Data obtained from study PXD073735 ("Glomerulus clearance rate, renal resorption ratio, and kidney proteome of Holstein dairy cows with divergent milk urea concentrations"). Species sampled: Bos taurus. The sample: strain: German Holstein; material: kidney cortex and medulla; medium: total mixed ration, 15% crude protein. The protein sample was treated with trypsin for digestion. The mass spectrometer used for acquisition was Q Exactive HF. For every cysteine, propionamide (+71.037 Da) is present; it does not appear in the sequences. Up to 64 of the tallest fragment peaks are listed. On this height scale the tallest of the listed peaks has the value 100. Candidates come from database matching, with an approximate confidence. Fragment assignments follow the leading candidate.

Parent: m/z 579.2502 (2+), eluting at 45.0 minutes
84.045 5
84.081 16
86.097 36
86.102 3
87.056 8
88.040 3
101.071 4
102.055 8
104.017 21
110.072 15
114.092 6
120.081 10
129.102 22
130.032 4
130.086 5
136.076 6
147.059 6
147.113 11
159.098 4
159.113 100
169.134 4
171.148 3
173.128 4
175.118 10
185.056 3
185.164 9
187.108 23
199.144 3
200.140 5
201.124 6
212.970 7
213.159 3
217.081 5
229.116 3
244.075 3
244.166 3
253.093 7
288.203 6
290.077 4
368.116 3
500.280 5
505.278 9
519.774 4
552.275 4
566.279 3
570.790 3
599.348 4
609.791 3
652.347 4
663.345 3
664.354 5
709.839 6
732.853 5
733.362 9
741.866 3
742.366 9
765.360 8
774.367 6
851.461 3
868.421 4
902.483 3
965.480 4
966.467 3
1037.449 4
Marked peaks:
147.113	y1 +K
505.278	y4 +PNF
652.347	y5 +F
868.421	y7 +SE
129.102	y1-H2O
130.086	y1-NH3
147.059	a1
84.045	Imm-E-H2O
84.081	Imm-K-NH3
87.056	Imm-N
88.040	Imm-D
102.055	Imm-E
120.081	Imm-F
Peptide call: CDSEFPNFK
Probability: 90%
Alternative assignments: none in contention
Modifications: only the fixed ones
Error: -0.1 ppm
Matched intensity: 21%
Bonds covered: 4 of 8
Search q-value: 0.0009
Protein: Replication protein A subunit (RPA1, Q0VCV0)
Residues: 503-511